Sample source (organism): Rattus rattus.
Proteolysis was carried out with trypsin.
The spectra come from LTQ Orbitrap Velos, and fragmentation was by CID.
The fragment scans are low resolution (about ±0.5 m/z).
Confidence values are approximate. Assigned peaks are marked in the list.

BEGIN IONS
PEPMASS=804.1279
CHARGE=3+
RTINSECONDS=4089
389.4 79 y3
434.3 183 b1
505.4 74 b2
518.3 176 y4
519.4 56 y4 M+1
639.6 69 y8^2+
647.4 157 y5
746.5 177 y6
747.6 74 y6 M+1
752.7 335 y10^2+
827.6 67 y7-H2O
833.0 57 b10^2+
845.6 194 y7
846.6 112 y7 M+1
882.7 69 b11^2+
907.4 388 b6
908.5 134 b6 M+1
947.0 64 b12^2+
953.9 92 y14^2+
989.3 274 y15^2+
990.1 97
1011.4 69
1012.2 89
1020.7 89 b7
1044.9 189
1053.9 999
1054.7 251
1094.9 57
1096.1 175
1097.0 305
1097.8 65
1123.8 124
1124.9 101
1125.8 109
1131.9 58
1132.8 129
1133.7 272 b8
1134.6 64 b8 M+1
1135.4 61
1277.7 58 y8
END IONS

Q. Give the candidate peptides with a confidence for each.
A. (+304.21)-EATADDLIK(+304.21)VVEELTR (prob. 99%)

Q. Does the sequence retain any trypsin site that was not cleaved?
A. 1; cleavage was missed after K9.